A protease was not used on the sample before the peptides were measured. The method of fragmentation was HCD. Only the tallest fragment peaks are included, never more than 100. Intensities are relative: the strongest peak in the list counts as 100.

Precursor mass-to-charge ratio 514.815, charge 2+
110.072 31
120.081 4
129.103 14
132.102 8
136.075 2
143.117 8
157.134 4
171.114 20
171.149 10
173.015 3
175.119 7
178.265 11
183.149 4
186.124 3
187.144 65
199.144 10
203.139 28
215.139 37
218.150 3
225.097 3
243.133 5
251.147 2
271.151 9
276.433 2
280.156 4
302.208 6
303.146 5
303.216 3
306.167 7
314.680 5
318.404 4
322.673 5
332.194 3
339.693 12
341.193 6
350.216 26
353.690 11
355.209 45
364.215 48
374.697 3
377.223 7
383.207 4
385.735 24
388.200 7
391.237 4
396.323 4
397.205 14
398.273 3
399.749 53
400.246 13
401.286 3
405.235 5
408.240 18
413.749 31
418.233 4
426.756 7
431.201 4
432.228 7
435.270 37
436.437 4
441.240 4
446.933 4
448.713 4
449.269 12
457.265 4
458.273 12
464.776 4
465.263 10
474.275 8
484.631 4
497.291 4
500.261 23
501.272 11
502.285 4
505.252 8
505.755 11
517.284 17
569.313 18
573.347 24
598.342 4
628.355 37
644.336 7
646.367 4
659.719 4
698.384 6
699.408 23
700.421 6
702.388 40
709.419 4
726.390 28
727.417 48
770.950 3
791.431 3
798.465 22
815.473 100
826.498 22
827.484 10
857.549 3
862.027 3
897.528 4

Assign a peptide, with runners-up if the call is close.
NRTQKVVAI
ID confidence: very high, 99%

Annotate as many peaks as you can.
132.102: y1 +I, 203.139: y2 +A, 302.208: y3 +V, 271.151: b2 +NR, 500.261: b4 +TQ, 628.355: b5 +K, 314.680: b5++, 727.417: b6 +V, 364.215: b6++, 826.498: b7 +V, 413.749: b7++, 897.528: b8 +A, 449.269: b8++, 306.167: b5-NH3++, 709.419: b6-H2O, 355.209: b6-H2O++, 405.235: b7-NH3++, 398.273: int. KVVA